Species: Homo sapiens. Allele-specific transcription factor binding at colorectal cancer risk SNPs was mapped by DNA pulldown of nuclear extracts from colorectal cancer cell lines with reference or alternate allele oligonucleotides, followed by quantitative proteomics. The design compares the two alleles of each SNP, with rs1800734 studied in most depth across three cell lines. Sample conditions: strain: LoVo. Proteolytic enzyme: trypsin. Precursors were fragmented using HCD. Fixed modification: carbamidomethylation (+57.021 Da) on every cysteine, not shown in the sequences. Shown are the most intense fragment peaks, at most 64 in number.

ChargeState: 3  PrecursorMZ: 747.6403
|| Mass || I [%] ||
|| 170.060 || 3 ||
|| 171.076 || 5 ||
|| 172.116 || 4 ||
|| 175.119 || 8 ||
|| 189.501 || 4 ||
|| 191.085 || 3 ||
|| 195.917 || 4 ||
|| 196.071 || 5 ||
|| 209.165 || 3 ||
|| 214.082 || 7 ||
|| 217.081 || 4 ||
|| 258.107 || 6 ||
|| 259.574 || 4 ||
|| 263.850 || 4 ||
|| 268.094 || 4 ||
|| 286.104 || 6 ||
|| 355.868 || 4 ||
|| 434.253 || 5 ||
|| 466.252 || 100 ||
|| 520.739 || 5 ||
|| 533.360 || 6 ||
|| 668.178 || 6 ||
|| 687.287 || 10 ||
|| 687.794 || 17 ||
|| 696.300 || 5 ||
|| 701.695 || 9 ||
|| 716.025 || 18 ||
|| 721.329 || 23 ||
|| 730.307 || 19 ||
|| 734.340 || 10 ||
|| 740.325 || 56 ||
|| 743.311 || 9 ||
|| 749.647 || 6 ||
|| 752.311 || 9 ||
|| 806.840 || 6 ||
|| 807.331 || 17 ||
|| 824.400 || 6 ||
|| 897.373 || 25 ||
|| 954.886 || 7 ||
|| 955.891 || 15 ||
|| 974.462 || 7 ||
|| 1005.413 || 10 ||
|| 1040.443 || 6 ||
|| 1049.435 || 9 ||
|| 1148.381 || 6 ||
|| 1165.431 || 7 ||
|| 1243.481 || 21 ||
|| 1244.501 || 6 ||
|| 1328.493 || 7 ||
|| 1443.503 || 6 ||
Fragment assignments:
175.119	y1
214.082	b3-H2O
466.252	y4
520.739	y9 2+
687.287	y12 2+
696.300	y6
806.840	y14-H2O 2+
807.331	y14-NH3 2+
824.400	y7
897.373	y15 2+
954.886	y16 2+
1005.413	y17 2+
Peptide matches:
#1 GSSTDYQESMDTDKDDPHGR, 90%
Mods: none; Chemical formula: C88H133N27O40S; Calculated mass: 2239.8924 Da; Error: +3.0 ppm; Matched intensity: 38%; Source protein: Basic helix-loop-helix ARNT-like protein 1 (BMAL1, O00327); Residues: 41-60; Species: Homo sapiens; Precursor neutral mass: 2239.899 Da; Order not fixed by the main ion series: G1-S3, Y6-E8, S9-D11, T12-D13, P17-G19